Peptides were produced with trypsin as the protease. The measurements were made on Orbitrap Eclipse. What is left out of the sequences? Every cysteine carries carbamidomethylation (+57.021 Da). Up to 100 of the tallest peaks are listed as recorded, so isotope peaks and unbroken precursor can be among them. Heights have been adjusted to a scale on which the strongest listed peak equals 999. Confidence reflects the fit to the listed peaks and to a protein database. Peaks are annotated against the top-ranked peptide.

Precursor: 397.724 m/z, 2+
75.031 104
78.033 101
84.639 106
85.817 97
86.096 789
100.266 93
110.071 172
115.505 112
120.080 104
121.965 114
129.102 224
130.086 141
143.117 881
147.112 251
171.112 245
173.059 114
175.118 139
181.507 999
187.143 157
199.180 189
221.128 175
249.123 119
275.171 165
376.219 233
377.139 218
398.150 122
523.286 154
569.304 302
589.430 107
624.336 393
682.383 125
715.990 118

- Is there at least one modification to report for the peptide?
  No modifications to list.

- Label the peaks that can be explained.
  y1 +K (147.112), y2 +Q (275.171), y3 +T (376.219), y4 +F (523.286), y5 +T (624.336), b2 +GL (171.112), y1-H2O (129.102), y1-NH3 (130.086), a2 (143.117), TF-CO internal (221.128), TF internal (249.123), immonium L/I (86.096), immonium F (120.080)

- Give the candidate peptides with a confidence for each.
  1. GLTFTQK: 99%

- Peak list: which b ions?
  b2.

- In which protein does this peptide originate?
  Non-selective voltage-gated ion channel VDAC3 (VDAC3, Q9Y277), residues 68 to 74.